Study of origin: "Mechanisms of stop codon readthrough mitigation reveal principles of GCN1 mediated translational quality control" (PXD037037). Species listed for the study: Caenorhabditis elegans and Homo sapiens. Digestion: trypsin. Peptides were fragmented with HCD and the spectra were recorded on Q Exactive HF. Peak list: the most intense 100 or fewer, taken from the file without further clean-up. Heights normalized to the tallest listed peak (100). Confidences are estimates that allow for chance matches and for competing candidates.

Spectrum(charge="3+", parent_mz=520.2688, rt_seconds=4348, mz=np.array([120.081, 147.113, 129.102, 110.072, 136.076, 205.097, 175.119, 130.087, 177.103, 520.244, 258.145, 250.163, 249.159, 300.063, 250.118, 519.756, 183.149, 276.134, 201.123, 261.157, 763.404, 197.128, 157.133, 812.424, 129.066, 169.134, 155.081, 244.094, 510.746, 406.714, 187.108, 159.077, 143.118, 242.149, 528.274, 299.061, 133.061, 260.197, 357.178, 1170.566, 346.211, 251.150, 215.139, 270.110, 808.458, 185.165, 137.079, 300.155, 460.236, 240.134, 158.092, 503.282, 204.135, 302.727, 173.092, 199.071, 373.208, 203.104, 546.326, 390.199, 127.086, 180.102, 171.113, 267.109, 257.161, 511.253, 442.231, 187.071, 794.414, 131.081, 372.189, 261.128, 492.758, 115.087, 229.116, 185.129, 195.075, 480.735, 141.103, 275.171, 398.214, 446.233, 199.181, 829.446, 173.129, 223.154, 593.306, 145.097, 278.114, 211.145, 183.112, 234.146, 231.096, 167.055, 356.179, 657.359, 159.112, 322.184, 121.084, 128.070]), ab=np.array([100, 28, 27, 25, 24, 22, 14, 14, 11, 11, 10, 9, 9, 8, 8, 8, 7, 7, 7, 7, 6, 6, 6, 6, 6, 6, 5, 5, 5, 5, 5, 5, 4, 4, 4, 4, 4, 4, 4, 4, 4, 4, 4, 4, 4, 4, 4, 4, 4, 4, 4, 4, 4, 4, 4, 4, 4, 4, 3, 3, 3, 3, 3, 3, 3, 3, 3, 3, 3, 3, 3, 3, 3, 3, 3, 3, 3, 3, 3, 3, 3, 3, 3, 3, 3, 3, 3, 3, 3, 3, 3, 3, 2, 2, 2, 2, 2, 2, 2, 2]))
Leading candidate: FGALDATAHESIAQK [0.99]
Molecular formula: C68H107N19O23
Calculated mass: 1557.7787 Da
Precursor error: +3.7 ppm
Share of listed intensity explained: 55%
Cleavages seen: 11 of 14
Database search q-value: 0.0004
Neutral mass: 1557.785 Da
Annotated peaks: 110.072 immonium H, 120.081 immonium F, 121.084 immonium F isotope, 129.066 int(GA), 129.102 y1-H2O, 130.087 y1-NH3, 145.097 int(AT-CO), 147.113 y1, 155.081 int(AT-H2O), 157.133 int(AL-CO), 159.077 int(DA-CO), 173.092 int(AT), 173.129 int(SI-CO), 177.103 a2, 183.112 int(SI-H2O), 185.129 int(AL), 187.071 int(DA), 201.123 int(SI), 205.097 b2, 229.116 int(LD), 242.149 int(GAL), 257.161 y2-H2O, 258.145 y2-NH3, 267.109 int(HE), 275.171 y2, 276.134 b3, 300.155 int(ALD), 346.211 y3, 357.178 int(GALD), 406.714 y7++, 442.231 y8++, 492.758 y9++, 528.274 y10++, 546.326 y5, 657.359 y6-H2O, 794.414 y7-H2O, 812.424 y7, 1170.566 y11